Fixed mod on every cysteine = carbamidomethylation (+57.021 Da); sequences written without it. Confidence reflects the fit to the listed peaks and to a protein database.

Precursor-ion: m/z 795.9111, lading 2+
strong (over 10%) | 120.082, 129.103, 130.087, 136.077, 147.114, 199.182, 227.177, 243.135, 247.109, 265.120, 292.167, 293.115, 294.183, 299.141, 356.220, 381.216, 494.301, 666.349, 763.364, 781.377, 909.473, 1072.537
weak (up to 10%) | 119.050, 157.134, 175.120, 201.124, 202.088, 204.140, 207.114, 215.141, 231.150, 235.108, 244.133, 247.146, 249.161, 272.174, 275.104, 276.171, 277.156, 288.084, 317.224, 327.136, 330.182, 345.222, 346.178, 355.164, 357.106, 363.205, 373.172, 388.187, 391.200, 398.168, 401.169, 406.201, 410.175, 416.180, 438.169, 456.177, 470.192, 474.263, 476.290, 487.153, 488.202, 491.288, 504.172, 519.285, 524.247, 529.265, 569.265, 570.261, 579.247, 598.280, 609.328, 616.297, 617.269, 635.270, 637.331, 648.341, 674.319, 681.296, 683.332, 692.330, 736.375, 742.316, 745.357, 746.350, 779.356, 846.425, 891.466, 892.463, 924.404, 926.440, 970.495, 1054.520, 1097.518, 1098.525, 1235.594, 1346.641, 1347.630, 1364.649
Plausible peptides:
- LIEYYKN(+0.98)GDLSFK | 99%
Mods: deamidation on N7
Chemical formula: C75H111N15O23
Calculated monoisotopic mass: 1589.7977 Da
Mass error: +6.2 ppm
Protein match: Glucosamine-6-phosphate deaminase 1 (GNPDA1, P46926)
Position in protein: 52-64
Precursor neutral mass: 1589.808 Da
Explained peaks: 199.18 -> a2, 781.38 -> y7, 129.10 -> y1-H2O, 494.30 -> y4, 227.18 -> b2, 666.35 -> y6, 294.18 -> y2, 136.08 -> Imm-Y, 356.22 -> b3, 381.22 -> y3, 909.47 -> y8, 120.08 -> Imm-F, 147.11 -> y1, 130.09 -> y1-NH3, 265.12 -> internal EY-CO, 1072.54 -> y9, 763.36 -> y7-H2O, 299.14 -> internal YY-CO, 243.14 -> internal IE, 292.17 -> internal YK, 293.12 -> internal EY, 456.18 -> internal EYY, 288.08 -> internal N(+0.98)GD, 519.29 -> b4, 406.20 -> internal IEY, 416.18 -> internal KN(+0.98)GD, 276.17 -> y2-H2O, 373.17 -> internal GDLS, 476.29 -> y4-H2O, 1235.59 -> y10, 277.16 -> y2-NH3, 491.29 -> a4, 892.46 -> y8-H2O 13C, 891.47 -> y8-H2O, 569.27 -> internal IEYY, 401.17 -> internal N(+0.98)GDL, 327.14 -> internal YY, 609.33 -> y5, 1054.52 -> y9-H2O, 438.17 -> internal EYY-H2O, 207.11 -> internal SF-CO, 275.10 -> internal EY-H2O, 1364.65 -> y11, 215.14 -> internal IE-CO, 363.21 -> y3-H2O, 1098.53 -> b9 13C, 1347.63 -> y11-NH3, 648.34 -> y6-H2O, 201.12 -> internal LS, 1346.64 -> y11-H2O, 1097.52 -> b9, 674.32 -> y11-NH3^2, 570.26 -> internal YYKN(+0.98), 388.19 -> internal IEY-H2O, 235.11 -> internal SF

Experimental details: Sample origin: Homo sapiens. Digestion protease: trypsin. The spectra were recorded with HCD fragmentation.